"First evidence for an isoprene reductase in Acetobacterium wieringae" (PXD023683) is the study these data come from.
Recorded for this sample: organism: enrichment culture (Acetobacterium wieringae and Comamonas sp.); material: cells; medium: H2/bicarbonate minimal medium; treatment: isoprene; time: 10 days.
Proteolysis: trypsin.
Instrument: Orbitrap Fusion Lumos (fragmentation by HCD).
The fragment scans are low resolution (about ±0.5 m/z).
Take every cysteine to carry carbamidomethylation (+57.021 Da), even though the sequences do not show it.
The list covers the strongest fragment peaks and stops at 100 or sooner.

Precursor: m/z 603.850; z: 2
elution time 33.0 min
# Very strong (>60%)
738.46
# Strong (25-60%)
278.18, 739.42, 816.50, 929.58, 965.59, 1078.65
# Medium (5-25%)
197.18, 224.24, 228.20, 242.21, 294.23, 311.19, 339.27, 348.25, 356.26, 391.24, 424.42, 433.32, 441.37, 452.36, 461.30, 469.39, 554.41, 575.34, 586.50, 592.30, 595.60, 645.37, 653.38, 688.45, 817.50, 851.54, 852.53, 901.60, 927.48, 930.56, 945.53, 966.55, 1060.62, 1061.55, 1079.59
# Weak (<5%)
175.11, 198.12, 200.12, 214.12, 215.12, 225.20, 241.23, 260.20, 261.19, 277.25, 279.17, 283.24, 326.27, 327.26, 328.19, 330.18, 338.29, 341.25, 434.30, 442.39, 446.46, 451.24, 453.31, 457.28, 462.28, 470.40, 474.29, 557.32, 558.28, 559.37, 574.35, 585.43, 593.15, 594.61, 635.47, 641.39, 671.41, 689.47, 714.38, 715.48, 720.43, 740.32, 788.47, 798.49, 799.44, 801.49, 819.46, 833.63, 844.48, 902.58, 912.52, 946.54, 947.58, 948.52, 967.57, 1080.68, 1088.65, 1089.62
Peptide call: KLNIPSYIMK
Match probability: 99%
Could also be: none in contention
Elemental formula: C56H95N13O14S; Calculated mass: 1205.6842 Da; Share of listed intensity explained: 64%; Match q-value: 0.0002; Precursor neutral mass: 1205.685 Da
Ion assignments: y6 = 738.46; y8 = 965.59; y6 isotope = 739.42; y9 = 1078.65; b7 = 816.50; b8 = 929.58; y2 = 278.18; y8 isotope = 966.55; y9 isotope = 1079.59; a4 = 441.37; b4 = 469.39; y7 = 851.54; b7 isotope = 817.50; b8 isotope = 930.56; b3-NH3 = 339.27; b4-NH3 = 452.36; b9 = 1060.62; b2 = 242.21; y7 isotope = 852.53; y3 = 391.24; a8 = 901.60; b6 = 653.38; b2-H2O = 224.24; b3 = 356.26; y4 = 554.41; y2-H2O = 260.20; b3-H2O = 338.29; b6-H2O = 635.47; y5 = 641.39; b7-NH3 = 799.44; y8-NH3 = 948.52; y6-H2O = 720.43; b4 isotope = 470.40; b7-H2O = 798.49; b4-NH3 isotope = 453.31; y8-H2O = 947.58